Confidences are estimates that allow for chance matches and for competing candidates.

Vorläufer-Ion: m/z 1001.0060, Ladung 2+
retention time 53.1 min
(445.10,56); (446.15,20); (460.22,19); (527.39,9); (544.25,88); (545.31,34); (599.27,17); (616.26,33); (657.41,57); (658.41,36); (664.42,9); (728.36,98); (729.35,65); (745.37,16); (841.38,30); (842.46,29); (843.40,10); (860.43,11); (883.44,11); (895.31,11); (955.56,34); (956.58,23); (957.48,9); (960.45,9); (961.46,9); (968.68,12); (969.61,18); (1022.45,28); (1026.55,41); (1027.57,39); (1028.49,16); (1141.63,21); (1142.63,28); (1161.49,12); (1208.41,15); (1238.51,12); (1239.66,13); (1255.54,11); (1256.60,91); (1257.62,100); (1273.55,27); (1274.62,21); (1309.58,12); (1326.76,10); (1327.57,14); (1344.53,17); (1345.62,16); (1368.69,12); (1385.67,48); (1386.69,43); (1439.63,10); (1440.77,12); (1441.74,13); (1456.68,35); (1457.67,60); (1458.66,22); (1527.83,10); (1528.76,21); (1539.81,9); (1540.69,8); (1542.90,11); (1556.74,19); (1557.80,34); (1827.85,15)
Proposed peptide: VLNM[Oxidation]AAEN[Deamidated]DANIAIVGNVR
Chance of being right: 0.95
Precursor mass error: -1.1 ppm
Bond coverage: 12 of 18
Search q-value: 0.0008
Residues whose order the peaks leave open: V1-M4, G16-R19
Assignments:
(445.10,56) y4; (446.15,20) unassigned; (460.22,19) unassigned; (527.39,9) unassigned; (544.25,88) y5; (545.31,34) unassigned; (599.27,17) b6-NH3; (616.26,33) b6; (657.41,57) y6; (658.41,36) unassigned; (664.42,9) unassigned; (728.36,98) y7; (729.35,65) unassigned; (745.37,16) b7; (841.38,30) y8; (842.46,29) unassigned; (843.40,10) unassigned; (860.43,11) b8; (883.44,11) unassigned; (895.31,11) unassigned; (955.56,34) y9; (956.58,23) y9 M+1; (957.48,9) unassigned; (960.45,9) unassigned; (961.46,9) unassigned; (968.68,12) unassigned; (969.61,18) unassigned; (1022.45,28) unassigned; (1026.55,41) y10; (1027.57,39) unassigned; (1028.49,16) unassigned; (1141.63,21) y11; (1142.63,28) unassigned; (1161.49,12) unassigned; (1208.41,15) unassigned; (1238.51,12) y12-H2O; (1239.66,13) y12-NH3; (1255.54,11) b12-H2O; (1256.60,91) y12; (1257.62,100) unassigned; (1273.55,27) b12; (1274.62,21) b12 M+1; (1309.58,12) unassigned; (1326.76,10) unassigned; (1327.57,14) b13-NH3; (1344.53,17) b13; (1345.62,16) b13 M+1; (1368.69,12) y13-NH3; (1385.67,48) y13; (1386.69,43) y13 M+1; (1439.63,10) b14-H2O or y14-NH3; (1440.77,12) unassigned; (1441.74,13) unassigned; (1456.68,35) y14; (1457.67,60) b14; (1458.66,22) b14 M+1; (1527.83,10) y15; (1528.76,21) a15; (1539.81,9) unassigned; (1540.69,8) unassigned; (1542.90,11) unassigned; (1556.74,19) b15; (1557.80,34) unassigned; (1827.85,15) unassigned

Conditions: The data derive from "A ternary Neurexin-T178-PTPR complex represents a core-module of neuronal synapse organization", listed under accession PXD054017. Species in the dataset: Mus musculus and Rattus norvegicus. The sample: material: brain membrane fraction; treatment: affinity purification with anti-NRX1-3; method: Orbitrap Elite, CID top10. Proteolysis was carried out with trypsin. Which fragmentation method? CID. Fragment m/z values are accurate only to about 0.5.